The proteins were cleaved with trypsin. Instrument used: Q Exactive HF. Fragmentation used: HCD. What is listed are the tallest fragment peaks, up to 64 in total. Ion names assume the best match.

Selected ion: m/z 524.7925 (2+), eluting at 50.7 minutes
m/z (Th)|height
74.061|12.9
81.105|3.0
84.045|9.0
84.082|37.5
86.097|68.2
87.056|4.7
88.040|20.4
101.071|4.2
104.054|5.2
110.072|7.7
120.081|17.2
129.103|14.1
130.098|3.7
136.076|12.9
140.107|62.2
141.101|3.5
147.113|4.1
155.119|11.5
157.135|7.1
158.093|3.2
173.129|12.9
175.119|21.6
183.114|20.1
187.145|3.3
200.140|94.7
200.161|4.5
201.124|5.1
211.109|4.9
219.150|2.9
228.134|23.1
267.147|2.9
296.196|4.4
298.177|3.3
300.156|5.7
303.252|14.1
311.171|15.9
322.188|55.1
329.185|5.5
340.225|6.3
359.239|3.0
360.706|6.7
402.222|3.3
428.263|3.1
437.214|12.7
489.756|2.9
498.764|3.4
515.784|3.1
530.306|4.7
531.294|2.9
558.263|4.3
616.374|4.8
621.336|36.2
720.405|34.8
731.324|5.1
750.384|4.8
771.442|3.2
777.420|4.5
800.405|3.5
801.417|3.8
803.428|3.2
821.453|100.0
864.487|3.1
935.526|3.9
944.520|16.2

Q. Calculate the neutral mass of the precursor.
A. 1047.570 Da, from (m/z − 1.00728) × 2.

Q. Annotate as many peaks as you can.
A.
175.119 y1
322.188 y2
437.214 y3
621.336 y4
311.171 y4++
720.405 y5
360.706 y5++
821.453 y6
228.134 b2
329.185 b3
158.093 y1-NH3
402.222 y6-H2O++
211.109 b2-NH3
298.177 b5-NH3++
87.056 a1
200.140 a2
515.784 p-H2O++
173.129 internal TV-CO
183.114 internal TV-H2O
201.124 internal TV
300.156 internal K(+56.03)D
74.061 Imm-T
86.097 Imm-L/I
88.040 Imm-D
120.081 Imm-F

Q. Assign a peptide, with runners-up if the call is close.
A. NLTVK(+56.03)DFR [90%]

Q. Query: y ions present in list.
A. y1, y2, y3, y4, y5 and y6.

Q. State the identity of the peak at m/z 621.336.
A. The ion observed at m/z 621.336 is y4. It represents the last 4 residues (KDFR), charge 1+.

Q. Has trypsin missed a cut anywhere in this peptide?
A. Zero missed sites.